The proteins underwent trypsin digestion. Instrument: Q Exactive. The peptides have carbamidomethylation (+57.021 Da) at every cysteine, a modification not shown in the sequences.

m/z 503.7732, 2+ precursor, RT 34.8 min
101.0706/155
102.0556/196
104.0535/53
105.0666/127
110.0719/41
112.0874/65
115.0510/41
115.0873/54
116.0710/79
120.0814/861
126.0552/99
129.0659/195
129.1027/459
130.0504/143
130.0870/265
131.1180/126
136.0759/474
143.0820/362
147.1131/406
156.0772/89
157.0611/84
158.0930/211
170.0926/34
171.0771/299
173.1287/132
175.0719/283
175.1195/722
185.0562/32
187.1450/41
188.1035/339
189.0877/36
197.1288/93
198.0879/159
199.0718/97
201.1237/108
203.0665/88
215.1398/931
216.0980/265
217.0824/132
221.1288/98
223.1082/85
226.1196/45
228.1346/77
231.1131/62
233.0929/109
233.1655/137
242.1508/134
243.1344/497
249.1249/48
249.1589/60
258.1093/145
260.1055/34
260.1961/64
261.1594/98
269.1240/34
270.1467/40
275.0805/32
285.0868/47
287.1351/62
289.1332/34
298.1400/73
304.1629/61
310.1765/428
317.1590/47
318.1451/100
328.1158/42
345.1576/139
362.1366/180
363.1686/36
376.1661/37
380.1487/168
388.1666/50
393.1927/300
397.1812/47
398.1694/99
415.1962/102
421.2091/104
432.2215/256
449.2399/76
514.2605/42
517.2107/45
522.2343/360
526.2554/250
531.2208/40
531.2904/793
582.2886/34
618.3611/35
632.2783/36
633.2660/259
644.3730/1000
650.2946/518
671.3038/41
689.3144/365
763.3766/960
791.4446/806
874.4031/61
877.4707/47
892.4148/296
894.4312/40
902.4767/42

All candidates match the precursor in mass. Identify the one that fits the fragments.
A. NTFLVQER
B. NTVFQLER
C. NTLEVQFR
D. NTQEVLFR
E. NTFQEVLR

Option A.

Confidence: 99%
Peak assignments:
y1 175.1195
y2 304.1629
y3 432.2215
y4 531.2904
y5 644.3730
y6 791.4446
b2 216.0980
b3 363.1686
y1-NH3 158.0930
y2-NH3 287.1351
y3-NH3 415.1962
y4-NH3 514.2605
b2-H2O 198.0879
b2-NH3 199.0718
b3-H2O 345.1576
a2 188.1035
immonium Q 101.0706
immonium E 102.0556
immonium R-NH3 112.0874
immonium F 120.0814
Probable co-eluting peptide: LELQESMR, charge 2, m/z 503.26; its peaks: b2 243.1344, y3 393.1927, y4 522.2343, y5 650.2946, y6 763.3766